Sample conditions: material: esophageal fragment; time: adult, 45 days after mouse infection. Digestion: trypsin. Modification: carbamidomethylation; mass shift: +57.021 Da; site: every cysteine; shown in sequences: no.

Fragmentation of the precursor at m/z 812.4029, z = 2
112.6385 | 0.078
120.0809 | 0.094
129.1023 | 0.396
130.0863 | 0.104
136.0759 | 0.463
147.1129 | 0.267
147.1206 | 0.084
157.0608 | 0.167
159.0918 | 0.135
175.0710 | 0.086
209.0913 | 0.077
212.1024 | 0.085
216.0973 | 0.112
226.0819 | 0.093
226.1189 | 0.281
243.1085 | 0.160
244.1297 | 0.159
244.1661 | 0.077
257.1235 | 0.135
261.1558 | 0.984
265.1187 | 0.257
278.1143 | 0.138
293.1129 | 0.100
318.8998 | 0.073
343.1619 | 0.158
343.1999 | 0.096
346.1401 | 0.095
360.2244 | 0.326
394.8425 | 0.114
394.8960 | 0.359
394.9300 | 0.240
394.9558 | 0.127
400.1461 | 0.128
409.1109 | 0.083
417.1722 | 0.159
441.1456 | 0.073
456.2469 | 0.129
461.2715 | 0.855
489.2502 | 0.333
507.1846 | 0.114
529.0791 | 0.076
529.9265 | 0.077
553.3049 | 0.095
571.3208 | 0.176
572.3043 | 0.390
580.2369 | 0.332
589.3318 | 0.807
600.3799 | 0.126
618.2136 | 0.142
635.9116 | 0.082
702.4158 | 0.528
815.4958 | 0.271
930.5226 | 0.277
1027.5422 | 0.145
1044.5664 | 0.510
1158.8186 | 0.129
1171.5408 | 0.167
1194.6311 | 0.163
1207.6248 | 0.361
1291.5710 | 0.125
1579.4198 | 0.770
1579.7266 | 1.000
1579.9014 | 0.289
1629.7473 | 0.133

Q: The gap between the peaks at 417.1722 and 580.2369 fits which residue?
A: The match is tyrosine (Y): gap 163.0647, residue mass 163.0633.

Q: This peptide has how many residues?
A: 14 residues in total.

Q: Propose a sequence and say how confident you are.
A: SSQNYNDLIQTVNK
Reliability: almost certain, 99%

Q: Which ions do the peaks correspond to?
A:
  147.11 y1
  261.16 y2
  360.22 y3
  461.27 y4
  589.33 y5
  702.42 y6
  815.50 y7
  930.52 y8
  1044.57 y9
  1207.62 y10
  175.07 b2
  417.17 b4
  580.24 b5
  129.10 y1-H2O
  130.09 y1-NH3
  244.13 y2-NH3
  343.20 y3-NH3
  571.32 y5-H2O
  572.30 y5-NH3
  1027.54 y9-NH3
  157.06 b2-H2O
  400.15 b4-NH3
  216.10 internal SQ
  243.11 internal QN
  278.11 internal NY
  343.16 internal NDL
  456.25 internal NDLI
  507.18 internal NYND
  136.08 Y immonium

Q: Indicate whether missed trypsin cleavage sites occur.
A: Zero missed sites.